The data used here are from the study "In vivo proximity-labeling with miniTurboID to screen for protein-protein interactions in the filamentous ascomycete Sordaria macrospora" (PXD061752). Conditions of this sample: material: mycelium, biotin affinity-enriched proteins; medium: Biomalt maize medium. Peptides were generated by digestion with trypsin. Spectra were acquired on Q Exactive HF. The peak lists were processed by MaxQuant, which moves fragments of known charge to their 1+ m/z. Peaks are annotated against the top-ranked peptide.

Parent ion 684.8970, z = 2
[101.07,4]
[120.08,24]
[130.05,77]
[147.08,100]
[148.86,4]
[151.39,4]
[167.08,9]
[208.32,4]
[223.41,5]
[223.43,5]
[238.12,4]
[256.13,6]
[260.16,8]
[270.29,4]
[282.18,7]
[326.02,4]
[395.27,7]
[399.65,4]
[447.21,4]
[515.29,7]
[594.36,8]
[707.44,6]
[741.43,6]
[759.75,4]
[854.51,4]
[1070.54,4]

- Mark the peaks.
  101.07 (imm. Q) | 120.08 (imm. F) | 130.05 (y1-NH3) | 147.08 (y1) | 238.12 (internal PSA-H2O) | 256.13 (internal PSA) | 260.16 (y2) | 282.18 (b3) | 395.27 (b4) | 515.29 (y5) | 594.36 (internal PALLQA) | 707.44 (b7) | 854.51 (b8)

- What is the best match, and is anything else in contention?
  IPALLQAFPSAIQ (prob. 99%)

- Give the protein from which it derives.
  Major facilitator superfamily (MFS) profile domain-containing protein (SMACR_08038, A0A8S8ZRH2), residues 202 to 214.